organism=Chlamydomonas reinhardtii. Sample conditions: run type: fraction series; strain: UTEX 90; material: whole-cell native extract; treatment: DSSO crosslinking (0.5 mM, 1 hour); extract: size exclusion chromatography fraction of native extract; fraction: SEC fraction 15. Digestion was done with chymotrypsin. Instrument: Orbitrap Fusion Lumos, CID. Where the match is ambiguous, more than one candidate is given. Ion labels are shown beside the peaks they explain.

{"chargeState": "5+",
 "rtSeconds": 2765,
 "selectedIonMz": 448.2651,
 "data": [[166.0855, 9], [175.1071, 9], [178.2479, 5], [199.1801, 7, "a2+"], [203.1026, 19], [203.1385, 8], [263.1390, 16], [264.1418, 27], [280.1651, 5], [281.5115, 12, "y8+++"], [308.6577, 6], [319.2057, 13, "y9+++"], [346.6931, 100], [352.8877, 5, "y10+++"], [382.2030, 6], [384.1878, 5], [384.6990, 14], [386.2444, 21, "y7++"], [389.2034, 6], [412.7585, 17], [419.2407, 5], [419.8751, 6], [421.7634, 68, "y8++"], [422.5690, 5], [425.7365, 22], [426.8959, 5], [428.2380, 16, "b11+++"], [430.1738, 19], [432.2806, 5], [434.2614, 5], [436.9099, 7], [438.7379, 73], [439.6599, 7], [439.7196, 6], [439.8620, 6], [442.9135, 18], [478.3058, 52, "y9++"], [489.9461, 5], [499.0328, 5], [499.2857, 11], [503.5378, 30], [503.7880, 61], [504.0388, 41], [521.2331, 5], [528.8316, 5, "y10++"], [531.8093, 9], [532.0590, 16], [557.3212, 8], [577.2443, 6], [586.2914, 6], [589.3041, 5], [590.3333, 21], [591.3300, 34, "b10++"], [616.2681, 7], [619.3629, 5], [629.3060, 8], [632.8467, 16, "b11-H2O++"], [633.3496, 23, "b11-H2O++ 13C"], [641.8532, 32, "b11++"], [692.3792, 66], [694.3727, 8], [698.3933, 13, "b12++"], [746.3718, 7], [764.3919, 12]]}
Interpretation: LITKEERPDVTLAGRNIAKL
Match confidence: weak